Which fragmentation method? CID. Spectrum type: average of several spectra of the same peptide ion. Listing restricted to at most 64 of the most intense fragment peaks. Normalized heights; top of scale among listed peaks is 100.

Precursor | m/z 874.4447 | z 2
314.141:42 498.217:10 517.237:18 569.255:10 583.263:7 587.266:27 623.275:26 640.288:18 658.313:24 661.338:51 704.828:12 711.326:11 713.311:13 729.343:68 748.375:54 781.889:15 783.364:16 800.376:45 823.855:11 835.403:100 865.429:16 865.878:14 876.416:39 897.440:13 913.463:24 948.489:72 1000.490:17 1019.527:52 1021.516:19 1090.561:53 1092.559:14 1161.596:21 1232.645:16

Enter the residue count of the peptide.
A total of 19 residues.

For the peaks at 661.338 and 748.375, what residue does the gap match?
Gap: 87.037 | Match: serine (S) | Residue mass: 87.032

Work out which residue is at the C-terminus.
K = lysine.

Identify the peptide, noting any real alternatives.
NAQTTAAAALSSPASTSAK
Estimated confidence: high, 99%
Other candidates: none in contention

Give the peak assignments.
- 314.141: b3
- 498.217: b5-18
- 569.255: b6-18
- 587.266: b6
- 640.288: b7-18
- 658.313: b7
- 661.338: y7
- 711.326: b8-18
- 729.343: b8
- 748.375: y8
- 781.889: y17^2+
- 783.364: b9-17
- 800.376: b9
- 835.403: y9
- 865.429: precursor-18^2+
- 913.463: b10
- 948.489: y10
- 1000.490: b11
- 1019.527: y11
- 1090.561: y12
- 1161.596: y13
- 1232.645: y14

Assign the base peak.
m/z 835.403 corresponds to y9, i.e. the last 9 residues (SSPASTSAK), charge 1+.

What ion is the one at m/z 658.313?
m/z 658.313, ion b7, the first 7 residues (NAQTTAA), charge 1+.

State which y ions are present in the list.
y7, y8, y9, y10, y11, y12, y13, y14 and y17.